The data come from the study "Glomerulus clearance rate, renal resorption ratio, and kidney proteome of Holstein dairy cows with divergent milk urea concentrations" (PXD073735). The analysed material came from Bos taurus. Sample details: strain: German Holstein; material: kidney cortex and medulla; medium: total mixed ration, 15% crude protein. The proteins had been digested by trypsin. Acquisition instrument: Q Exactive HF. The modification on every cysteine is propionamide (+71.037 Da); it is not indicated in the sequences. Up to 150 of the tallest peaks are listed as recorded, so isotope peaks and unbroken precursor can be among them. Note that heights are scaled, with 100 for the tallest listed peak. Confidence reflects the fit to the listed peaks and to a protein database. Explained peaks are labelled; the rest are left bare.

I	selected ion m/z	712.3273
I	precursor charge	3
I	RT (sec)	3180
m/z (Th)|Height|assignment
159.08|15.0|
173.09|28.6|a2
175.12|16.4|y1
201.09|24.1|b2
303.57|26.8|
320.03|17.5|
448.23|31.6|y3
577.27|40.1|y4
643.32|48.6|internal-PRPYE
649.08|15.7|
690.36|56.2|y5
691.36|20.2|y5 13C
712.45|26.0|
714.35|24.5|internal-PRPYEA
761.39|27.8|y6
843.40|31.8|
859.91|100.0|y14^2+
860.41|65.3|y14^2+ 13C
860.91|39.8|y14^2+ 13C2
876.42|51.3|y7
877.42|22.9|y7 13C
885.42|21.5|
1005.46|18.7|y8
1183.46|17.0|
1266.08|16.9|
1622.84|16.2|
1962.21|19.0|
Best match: EATDPRPYEAEN[+0.9840]AIESWR
Estimated probability: 0.99
Theoretical neutral mass: 2133.9603 Da; Intensity explained: 73%; Backbone bonds with an ion: 9 of 17; Protein's organism: Bos taurus; Neutral mass: 2133.960 Da